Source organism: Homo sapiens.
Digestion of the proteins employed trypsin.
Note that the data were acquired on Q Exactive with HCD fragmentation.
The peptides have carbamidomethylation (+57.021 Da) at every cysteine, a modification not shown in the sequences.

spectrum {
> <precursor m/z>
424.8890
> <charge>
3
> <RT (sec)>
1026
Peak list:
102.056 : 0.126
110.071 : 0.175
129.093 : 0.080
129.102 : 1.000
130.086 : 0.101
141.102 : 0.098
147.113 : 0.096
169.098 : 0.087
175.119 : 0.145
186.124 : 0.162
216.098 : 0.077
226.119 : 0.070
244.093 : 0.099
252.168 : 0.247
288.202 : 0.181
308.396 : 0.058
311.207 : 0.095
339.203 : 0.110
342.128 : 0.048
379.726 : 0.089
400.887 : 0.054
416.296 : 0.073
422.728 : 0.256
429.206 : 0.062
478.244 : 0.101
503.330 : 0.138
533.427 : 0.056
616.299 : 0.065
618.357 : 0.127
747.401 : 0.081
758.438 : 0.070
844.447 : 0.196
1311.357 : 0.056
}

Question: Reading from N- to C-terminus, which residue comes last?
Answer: Arginine, i.e. R.

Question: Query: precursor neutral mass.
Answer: (m/z − 1.00728) × 3 = 1271.645 Da.

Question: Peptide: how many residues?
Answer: Number of residues: 11.

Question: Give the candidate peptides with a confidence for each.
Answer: GKNEPEDSKLR (99%)

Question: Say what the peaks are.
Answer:
ion	m/z
y1	175.119
y2	288.202
y3	416.296
y4	503.330
y4^2	252.168
y5	618.357
y6	747.401
y7	844.447
y7^2	422.728
b2	186.124
b4	429.206
y8-18^2	478.244
b2-17	169.098
int NE-28	216.098
int NE	244.093
int PED	342.128
imm E	102.056

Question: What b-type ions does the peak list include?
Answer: b2 and b4.